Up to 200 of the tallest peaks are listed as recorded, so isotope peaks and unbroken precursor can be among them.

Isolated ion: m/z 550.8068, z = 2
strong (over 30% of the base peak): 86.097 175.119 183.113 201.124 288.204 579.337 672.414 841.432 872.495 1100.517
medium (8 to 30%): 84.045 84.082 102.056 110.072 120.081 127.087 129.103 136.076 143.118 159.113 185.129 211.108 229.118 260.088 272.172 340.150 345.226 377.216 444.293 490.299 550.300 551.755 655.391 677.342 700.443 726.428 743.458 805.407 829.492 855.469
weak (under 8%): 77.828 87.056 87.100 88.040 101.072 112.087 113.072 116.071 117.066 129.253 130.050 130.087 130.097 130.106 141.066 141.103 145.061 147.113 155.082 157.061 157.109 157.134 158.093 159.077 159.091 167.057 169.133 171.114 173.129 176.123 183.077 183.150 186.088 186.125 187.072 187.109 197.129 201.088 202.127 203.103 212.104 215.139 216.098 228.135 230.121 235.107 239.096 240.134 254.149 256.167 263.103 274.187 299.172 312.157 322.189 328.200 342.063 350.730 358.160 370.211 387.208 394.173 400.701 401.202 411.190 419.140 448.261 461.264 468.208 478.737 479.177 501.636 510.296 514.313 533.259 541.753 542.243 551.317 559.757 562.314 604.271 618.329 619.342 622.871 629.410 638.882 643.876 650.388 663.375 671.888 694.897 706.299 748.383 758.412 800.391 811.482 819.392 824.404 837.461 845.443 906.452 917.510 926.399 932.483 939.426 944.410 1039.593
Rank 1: EVEAGK[Carbamyl]VAVR
Confidence in the match: 0.90
Mods: carbamylation on K6
Formula: C46H81N15O16
Theoretical neutral mass: 1099.5986 Da
Precursor mass error: +0.4 ppm
Bonds covered: 7 of 9
Explained peaks: 84.05 is immonium E-H2O | 102.06 is a1 | 112.09 is immonium R-NH3 | 157.11 is y1-H2O | 158.09 is y1-NH3 | 175.12 is y1 | 176.12 is y1 13C | 201.12 is a2 | 202.13 is a2 13C | 211.11 is b2-H2O | 229.12 is b2 | 230.12 is b2 13C | 274.19 is y2 | 328.20 is y3-NH3 | 340.15 is b3-H2O | 345.23 is y3 | 358.16 is b3 | 411.19 is b4-H2O | 444.29 is y4 | 468.21 is b5-H2O | 655.39 is y6-NH3 | 672.41 is y6 | 726.43 is y7-NH3 | 743.46 is y7 | 855.47 is y8-NH3 | 872.50 is y8

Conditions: Source species: Enterobacter cloacae. The sample: strain: ATCC 23355; material: cell lysate; extract: streptavidin enrichment of click-labelled proteins. Cleaved with trypsin. Instrument used: Q Exactive Plus. Multiply charged fragments may be listed at their singly charged m/z, since the data were charge-deconvoluted.